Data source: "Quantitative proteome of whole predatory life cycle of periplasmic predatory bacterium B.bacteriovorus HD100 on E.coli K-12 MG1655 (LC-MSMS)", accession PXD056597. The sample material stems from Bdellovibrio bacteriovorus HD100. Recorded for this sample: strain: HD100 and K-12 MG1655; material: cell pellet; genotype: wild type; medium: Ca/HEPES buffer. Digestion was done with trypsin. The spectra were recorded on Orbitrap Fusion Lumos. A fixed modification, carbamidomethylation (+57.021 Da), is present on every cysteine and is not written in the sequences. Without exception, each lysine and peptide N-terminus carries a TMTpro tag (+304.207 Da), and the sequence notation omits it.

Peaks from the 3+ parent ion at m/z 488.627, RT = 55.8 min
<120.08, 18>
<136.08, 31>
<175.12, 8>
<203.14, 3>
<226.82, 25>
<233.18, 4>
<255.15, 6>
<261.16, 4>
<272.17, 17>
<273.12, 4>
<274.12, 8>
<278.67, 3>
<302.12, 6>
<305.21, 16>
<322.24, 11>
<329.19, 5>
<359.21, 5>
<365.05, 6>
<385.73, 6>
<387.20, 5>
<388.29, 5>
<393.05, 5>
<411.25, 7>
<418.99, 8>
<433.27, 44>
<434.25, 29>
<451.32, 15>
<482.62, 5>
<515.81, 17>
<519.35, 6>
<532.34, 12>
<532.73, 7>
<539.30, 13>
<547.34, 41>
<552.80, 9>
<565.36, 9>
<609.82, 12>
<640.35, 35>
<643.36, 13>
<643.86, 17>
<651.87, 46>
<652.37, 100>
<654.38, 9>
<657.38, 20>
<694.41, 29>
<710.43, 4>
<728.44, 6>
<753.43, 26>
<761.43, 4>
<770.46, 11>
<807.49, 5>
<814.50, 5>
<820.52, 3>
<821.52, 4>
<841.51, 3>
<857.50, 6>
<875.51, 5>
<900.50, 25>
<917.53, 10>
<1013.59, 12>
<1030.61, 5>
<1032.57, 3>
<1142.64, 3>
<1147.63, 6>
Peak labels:
m/z 120.08: imm(F)
m/z 175.12: y1+
m/z 255.15: y2-NH3+
m/z 261.16: IF internal
m/z 272.17: y2+
m/z 278.67: y4++
m/z 305.21: cleaved tag
m/z 329.19: y5++
m/z 385.73: y6++
m/z 411.25: y3-NH3+
m/z 434.25: b1+
m/z 482.62: precursor-H2O+++
m/z 515.81: y8++
m/z 519.35: a2+
m/z 539.30: y4-NH3+
m/z 547.34: b2+
m/z 640.35: y5-NH3+
m/z 657.38: y5+
m/z 694.41: b3+
m/z 753.43: y6-NH3+
m/z 770.46: y6+
m/z 807.49: b4+
m/z 900.50: y7-NH3+
m/z 917.53: y7+
m/z 1013.59: y8-NH3+
m/z 1030.61: y8+
Rank 1: EIFLTQRPR [very strong]
Calculated mass: 1462.8581 Da | Cleavages seen: 7 of 8 | From protein: VWFA domain-containing protein (Bd0412, Q6MQP8) | Neutral mass: 1462.859 Da | Stretches of unproven order: Q6-R7